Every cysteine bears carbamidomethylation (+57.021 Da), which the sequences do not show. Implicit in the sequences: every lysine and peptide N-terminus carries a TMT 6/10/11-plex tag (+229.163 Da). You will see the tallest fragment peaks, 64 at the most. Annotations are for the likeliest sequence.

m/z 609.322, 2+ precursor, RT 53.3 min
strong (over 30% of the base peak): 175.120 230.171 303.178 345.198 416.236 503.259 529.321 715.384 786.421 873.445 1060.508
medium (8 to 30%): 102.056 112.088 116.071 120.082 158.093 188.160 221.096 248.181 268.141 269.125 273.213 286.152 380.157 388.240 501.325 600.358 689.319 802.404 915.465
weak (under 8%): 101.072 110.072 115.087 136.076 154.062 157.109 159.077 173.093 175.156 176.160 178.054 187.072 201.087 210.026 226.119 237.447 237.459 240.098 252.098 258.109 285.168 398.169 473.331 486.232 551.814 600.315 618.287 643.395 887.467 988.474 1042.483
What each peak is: 175.120 [y1] | 303.178 [y2] | 503.259 [y4] | 618.287 [y5] | 689.319 [y6] | 802.404 [y7] | 873.445 [y8] | 345.198 [b1] | 416.236 [b2] | 529.321 [b3] | 600.358 [b4] | 715.384 [b5] | 786.421 [b6] | 915.465 [b7] | 157.109 [y1-H2O] | 158.093 [y1-NH3] | 285.168 [y2-H2O] | 286.152 [y2-NH3] | 486.232 [y4-NH3] | 388.240 [a2] | 501.325 [a3] | 887.467 [a7] | 600.315 [prec-H2O++] | 159.077 [int(AD-CO)] | 173.093 [int(AE-CO)] | 187.072 [int(AD)] | 201.087 [int(AE)] | 240.098 [int(EQ-H2O)] | 258.109 [int(EQ)] | 101.072 [imm(Q)] | 102.056 [imm(E)] | 112.088 [imm(R-NH3)] | 230.171 [cleaved tag]
Candidate peptides:
1) DAIADAEQR (secure)
Elemental formula: C47[13C]4H85N14[15N]O19; Calculated mass: 1216.6251 Da; Bond coverage: 8 of 8; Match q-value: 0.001; Species: Homo sapiens; Measured neutral mass: 1216.629 Da; Specificity: one end was not made by the enzyme; Order not shown by the fragments: none

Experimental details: Taxonomy: Mus musculus. Experimental condition: material: pancreatic islets; extract: acyl-RAC palmitoylated protein enrichment. enzyme=trypsin. Measurements were performed with Q Exactive HF as the instrument.